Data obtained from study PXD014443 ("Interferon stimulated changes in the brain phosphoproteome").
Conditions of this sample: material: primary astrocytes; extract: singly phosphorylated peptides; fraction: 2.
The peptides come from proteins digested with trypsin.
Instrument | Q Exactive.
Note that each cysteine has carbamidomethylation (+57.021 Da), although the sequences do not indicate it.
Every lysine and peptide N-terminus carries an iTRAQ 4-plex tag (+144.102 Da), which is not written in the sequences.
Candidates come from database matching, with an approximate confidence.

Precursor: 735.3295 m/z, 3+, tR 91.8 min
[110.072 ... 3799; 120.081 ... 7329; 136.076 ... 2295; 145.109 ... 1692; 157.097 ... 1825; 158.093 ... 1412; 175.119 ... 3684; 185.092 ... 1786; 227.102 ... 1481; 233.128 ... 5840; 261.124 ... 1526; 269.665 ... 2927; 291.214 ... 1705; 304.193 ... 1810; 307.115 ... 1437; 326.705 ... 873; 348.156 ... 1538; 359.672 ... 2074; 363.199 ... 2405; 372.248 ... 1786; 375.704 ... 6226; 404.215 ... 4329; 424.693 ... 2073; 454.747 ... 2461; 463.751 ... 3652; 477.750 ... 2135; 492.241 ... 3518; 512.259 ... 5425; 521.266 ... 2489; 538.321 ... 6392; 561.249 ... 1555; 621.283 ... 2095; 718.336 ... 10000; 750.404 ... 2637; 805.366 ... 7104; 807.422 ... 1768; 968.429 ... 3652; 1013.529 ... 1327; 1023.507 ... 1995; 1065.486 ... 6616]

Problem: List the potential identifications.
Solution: RAPS(ph)PDGFSPYSPEETSR (near certain, 99%)

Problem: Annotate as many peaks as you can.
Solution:
  175.119 y1
  363.199 y3
  492.241 y4
  621.283 y5
  718.336 y6
  359.672 y6^2+
  805.366 y7
  968.429 y8
  1065.486 y9
  372.248 b2
  424.693 b6^2+
  158.093 y1-NH3
  538.321 b4-H3PO4
  269.665 b4-H3PO4^2+
  750.404 b6-H3PO4
  375.704 b6-H3PO4^2+
  807.422 b7-H3PO4
  404.215 b7-H3PO4^2+
  477.750 b8-H3PO4^2+
  521.266 b9-H3PO4^2+
  561.249 b9-H2O^2+
  157.097 int SP-CO
  185.092 int SP
  227.102 int PE
  233.128 int PY-CO
  261.124 int PY
  348.156 int SPY
  120.081 F immonium
  136.076 Y immonium
  145.109 tag ion

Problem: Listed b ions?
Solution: b2 and b6.